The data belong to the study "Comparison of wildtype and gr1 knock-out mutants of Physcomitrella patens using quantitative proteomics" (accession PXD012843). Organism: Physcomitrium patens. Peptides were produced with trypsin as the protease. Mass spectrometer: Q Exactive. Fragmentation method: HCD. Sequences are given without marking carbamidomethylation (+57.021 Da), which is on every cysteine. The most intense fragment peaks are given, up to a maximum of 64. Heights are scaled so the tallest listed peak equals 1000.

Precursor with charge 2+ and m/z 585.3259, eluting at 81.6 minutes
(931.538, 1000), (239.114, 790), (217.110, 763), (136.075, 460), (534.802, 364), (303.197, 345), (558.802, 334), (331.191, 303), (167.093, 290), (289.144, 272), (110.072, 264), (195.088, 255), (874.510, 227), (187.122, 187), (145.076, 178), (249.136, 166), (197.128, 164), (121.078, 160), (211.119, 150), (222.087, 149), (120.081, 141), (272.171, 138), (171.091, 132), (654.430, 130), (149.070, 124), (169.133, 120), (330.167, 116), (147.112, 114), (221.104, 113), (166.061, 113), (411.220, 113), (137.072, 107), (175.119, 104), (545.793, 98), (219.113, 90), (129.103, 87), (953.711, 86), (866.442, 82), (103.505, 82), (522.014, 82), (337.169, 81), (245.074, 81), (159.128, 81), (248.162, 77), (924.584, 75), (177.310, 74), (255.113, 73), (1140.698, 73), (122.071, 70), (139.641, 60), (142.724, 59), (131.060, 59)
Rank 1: THGGYGIIVPR (99%)
Formula: C53H84N16O14; Precursor mass error: +1.7 ppm; Intensity explained: 38%; Cleavages seen: 6 of 10
Labelled peaks: y9 931.538, b2 239.114, imm(Y) 136.075, y10(2+) 534.802, imm(H) 110.072, y8 874.510, a2 211.119, y2 272.171, y6 654.430, b2-H2O 221.104, y1 175.119